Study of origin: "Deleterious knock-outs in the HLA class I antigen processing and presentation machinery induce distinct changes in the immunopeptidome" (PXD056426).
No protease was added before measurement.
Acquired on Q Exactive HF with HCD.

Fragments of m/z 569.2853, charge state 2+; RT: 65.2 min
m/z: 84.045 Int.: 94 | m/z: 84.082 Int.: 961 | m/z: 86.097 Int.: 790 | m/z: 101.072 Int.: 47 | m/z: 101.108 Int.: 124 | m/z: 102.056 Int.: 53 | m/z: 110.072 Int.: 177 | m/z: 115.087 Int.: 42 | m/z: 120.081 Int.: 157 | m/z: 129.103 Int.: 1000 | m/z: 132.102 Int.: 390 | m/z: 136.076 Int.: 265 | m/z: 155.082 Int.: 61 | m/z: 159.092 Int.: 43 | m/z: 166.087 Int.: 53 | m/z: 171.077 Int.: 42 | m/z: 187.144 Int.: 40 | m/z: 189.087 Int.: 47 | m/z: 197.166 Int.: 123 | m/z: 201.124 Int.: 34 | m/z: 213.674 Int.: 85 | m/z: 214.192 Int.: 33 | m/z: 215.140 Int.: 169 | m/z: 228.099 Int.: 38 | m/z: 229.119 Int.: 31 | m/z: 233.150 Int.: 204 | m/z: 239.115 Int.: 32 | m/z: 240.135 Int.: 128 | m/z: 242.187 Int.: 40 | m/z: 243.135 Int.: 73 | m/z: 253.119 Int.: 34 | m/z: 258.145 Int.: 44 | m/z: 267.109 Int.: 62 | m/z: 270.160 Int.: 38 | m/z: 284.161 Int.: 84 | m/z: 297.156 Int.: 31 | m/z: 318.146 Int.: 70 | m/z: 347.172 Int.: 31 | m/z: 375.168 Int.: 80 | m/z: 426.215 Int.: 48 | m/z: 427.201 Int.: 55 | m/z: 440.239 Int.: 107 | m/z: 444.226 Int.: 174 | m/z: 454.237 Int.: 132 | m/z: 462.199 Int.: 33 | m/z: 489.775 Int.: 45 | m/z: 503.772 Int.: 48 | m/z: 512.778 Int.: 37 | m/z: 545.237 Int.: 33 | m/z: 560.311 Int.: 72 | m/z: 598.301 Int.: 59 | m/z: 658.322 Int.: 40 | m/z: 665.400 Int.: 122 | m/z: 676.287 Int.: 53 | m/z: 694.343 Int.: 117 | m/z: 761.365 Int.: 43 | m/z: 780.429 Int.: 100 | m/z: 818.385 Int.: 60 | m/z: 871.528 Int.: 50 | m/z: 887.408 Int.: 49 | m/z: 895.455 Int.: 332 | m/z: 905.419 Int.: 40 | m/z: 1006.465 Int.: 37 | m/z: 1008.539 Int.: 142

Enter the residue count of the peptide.
10 amino acid residues.

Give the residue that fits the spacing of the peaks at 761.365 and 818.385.
Measured gap 57.020 versus residue mass 57.021: a match to glycine (G).

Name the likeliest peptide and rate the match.
KEWPGYGSTL
Match confidence: 99%

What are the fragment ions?
immonium E-H2O = 84.045, immonium K-NH3 = 84.082, immonium L/I = 86.097, a1 = 101.108, immonium E = 102.056, y1 = 132.102, immonium Y = 136.076, immonium W = 159.092, y2-H2O = 215.140, y2 = 233.150, b2-H2O = 240.135, b2 = 258.145, int. PGY = 318.146, int. PGYG = 375.168, b3-H2O = 426.215, b3-NH3 = 427.201, b3 = 444.226, int. PGYGS = 462.199, b5 = 598.301, y7 = 694.343, b6 = 761.365, b7 = 818.385, b8-H2O = 887.408, b8 = 905.419, b9 = 1006.465
Probably mixed in: KIDDTIRYL, charge 2, m/z 568.82; its peaks: b2 = 242.187, y5 = 665.400, y6 = 780.429, y7 = 895.455, y8 = 1008.539